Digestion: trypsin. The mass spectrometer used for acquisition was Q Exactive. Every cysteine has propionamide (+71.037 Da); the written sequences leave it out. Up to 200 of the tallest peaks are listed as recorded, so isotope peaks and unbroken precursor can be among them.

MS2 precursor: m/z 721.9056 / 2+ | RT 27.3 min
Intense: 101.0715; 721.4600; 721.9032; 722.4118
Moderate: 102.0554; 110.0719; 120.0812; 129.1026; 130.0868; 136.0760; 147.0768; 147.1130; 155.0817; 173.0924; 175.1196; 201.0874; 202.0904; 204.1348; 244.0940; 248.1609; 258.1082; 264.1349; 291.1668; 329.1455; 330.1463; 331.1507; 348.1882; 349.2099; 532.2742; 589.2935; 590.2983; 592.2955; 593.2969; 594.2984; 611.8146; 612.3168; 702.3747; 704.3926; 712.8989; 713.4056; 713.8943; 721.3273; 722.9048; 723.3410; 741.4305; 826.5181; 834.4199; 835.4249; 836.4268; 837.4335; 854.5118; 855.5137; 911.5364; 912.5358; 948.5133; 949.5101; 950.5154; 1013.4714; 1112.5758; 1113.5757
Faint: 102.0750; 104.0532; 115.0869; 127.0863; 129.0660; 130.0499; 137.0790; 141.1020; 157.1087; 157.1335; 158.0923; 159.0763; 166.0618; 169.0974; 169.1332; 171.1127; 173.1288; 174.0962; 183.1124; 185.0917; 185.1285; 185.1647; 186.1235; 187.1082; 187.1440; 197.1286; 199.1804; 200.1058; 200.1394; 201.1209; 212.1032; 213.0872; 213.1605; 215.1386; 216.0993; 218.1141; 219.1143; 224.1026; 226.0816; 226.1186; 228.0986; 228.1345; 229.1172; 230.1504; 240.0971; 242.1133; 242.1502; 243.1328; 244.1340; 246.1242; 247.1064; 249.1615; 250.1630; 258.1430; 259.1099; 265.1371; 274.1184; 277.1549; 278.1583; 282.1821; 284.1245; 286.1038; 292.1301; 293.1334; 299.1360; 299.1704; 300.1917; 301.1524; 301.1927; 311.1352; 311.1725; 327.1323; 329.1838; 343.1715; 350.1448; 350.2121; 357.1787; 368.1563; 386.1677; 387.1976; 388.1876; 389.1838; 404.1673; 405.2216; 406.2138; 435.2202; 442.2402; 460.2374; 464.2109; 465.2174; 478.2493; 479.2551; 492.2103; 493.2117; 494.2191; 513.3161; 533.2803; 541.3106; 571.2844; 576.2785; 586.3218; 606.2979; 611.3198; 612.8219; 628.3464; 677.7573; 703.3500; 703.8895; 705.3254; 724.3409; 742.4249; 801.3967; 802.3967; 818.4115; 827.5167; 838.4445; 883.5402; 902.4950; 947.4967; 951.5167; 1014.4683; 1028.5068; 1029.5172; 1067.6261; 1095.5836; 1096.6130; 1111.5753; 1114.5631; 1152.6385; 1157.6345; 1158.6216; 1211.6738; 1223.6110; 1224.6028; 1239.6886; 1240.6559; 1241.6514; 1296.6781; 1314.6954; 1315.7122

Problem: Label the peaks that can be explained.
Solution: 147.11 = y1, 204.13 = y2, 291.17 = y3, 348.19 = y4, 435.22 = y5, 532.27 = y6, 589.29 = y7, 702.37 = y8, 902.50 = y10, 343.17 = b3, 442.24 = b4, 541.31 = b5, 628.35 = b6, 741.43 = b7, 854.51 = b8, 911.54 = b9, 1152.64 = b12, 1296.68 = b14, 129.10 = y1-H2O, 130.09 = y1-NH3, 186.12 = y2-H2O, 187.11 = y2-NH3, 571.28 = y7-H2O, 1211.67 = y13-H2O, 611.32 = b6-NH3, 513.32 = a5, 826.52 = a8, 883.54 = a9, 712.90 = prec-H2O++, 721.90 = prec++, 224.10 = GPS-H2O internal, 242.11 = GPS internal, 282.18 = VSL-H2O internal, 299.14 = GPSG internal, 300.19 = VSL internal, 329.15 = PSGS internal, 386.17 = PSGSG internal, 102.06 = Imm-E, 533.28 = y6 M+1, 590.30 = y7 M+1, 713.41 = prec-H2O++ M+1, 827.52 = a8 M+1, 855.51 = b8 M+1, 912.54 = b9 M+1

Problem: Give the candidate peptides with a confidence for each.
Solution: RGEVVSLLGPSGSGK [0.99]

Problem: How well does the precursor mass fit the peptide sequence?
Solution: From the calculated m/z, 721.9017, an error of +5.4 ppm follows.

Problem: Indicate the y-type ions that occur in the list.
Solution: y1, y2, y3, y4, y5, y6, y7, y8 and y10.

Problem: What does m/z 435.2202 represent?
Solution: m/z 435.2202 corresponds to y5, i.e. the last 5 residues (SGSGK), charge 1+.

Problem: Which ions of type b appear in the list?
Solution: b3, b4, b5, b6, b7, b8, b9, b12 and b14.